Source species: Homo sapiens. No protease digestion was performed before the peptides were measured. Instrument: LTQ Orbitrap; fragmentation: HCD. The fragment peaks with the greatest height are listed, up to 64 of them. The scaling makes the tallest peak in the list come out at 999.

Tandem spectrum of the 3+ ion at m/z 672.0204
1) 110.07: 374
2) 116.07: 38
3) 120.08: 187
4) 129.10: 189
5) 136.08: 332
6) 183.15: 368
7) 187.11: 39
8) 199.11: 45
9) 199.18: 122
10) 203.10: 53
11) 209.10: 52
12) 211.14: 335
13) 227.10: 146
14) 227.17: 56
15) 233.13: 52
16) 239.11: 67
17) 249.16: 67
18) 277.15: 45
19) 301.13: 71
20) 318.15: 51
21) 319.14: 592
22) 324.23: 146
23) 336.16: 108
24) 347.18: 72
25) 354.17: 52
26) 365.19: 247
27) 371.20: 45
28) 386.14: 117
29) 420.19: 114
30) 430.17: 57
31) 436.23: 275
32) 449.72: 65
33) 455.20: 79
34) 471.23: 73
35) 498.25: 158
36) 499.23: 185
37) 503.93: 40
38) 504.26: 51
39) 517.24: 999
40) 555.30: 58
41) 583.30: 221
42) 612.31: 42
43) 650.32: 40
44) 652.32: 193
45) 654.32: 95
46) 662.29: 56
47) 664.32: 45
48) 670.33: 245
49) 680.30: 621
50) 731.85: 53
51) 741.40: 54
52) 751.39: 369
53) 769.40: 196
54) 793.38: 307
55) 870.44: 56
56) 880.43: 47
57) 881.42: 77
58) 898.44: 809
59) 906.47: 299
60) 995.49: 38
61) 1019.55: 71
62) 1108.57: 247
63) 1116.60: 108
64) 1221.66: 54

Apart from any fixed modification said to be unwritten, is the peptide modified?
No, none to report.

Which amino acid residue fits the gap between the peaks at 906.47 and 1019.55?
The residue matching the gap of 113.08 is leucine or isoleucine (L/I), residue mass 113.08.

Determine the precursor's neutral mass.
2013.039 Da [(m/z − 1.00728) × 3].

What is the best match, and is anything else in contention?
NLHAFSVEPLLIYPTHY (almost certain, 99%)

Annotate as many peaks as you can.
ion	m/z
y4	517.24
b8	898.44
y5	680.30
y2	319.14
imm. H	110.07
b7-H2O	751.39
internal-PL-CO	183.15
internal-PL	211.14
imm. Y	136.08
y6	793.38
y7	906.47
b4	436.23
b10	1108.57
b3	365.19
b6	670.33
b5	583.30
b7	769.40
b6-H2O	652.32
imm. F	120.08
y4-H2O	499.23
b9 2+	498.25
internal-PLL	324.23
internal-EP	227.10
internal-LL-CO	199.18
y3	420.19
y9	1116.60
internal-PTH	336.16
b8-NH3	881.42
b3-H2O	347.18
y2-H2O	301.13
y8	1019.55
internal-TH	239.11
internal-IY-CO	249.16
b8 2+	449.72
a5	555.30
internal-LL	227.17
y5-H2O	662.29
a8	870.44
a7	741.40
b11	1221.66
internal-HA	209.10
internal-PTH-H2O	318.15
b8-H2O	880.43
internal-IY	277.15
internal-PT	199.11
internal-SV	187.11
b9	995.49

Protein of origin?
Procollagen galactosyltransferase 1 (COLGALT1, Q8NBJ5), residues 545 to 561.

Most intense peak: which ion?
That peak, m/z 517.24, is y4: the last 4 residues (PTHY), charge 1+.